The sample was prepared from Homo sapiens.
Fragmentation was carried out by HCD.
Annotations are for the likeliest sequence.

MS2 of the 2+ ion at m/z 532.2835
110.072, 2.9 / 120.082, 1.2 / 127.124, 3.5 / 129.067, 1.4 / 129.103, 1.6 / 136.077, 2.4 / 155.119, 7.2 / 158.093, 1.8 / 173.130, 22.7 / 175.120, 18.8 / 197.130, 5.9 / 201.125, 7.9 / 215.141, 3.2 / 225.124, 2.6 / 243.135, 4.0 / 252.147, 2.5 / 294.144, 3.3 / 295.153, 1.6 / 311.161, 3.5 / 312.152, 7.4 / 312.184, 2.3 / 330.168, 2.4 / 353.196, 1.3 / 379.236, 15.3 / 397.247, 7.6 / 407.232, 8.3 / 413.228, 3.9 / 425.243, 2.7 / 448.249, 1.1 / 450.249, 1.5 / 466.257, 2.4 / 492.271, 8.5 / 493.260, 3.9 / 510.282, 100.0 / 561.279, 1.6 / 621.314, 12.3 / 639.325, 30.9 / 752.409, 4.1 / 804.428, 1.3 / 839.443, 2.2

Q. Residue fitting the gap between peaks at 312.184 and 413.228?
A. The gap equals 101.044 and corresponds to threonine (T), which has a residue mass of 101.048.

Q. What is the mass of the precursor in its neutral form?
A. 1062.552 Da; that is (m/z − 1.00728) times 2.

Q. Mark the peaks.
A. {"110.072": "Imm-H", "158.093": "y1-NH3+", "173.130": "IS-CO internal", "175.120": "y1+", "197.130": "a2+", "201.125": "IS internal", "215.141": "IE-CO internal", "225.124": "b2+", "243.135": "IE internal", "294.144": "b3-H2O+", "295.153": "y2-NH3+", "311.161": "y5-H2O++", "312.184": "y2+", "330.168": "SIE internal", "397.247": "a4+", "407.232": "b4-H2O+", "413.228": "y3+", "425.243": "b4+", "492.271": "y4-H2O+", "493.260": "y4-NH3+", "510.282": "y4+", "621.314": "y5-H2O+", "639.325": "y5+", "752.409": "y6+", "839.443": "y7+"}

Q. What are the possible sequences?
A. {"(-17.03)-QISIEPTHR": "99%"}

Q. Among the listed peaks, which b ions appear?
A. b2 and b4.

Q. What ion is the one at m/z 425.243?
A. m/z 425.243 is due to b4+, that is, the first 4 residues (QISI), charge 1+.

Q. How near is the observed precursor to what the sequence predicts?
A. The mass error is +6.2 ppm, as the calculated m/z is 532.2802.

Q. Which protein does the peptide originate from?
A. Protocadherin-20 (PCDH20, Q8N6Y1), residues 871 to 879.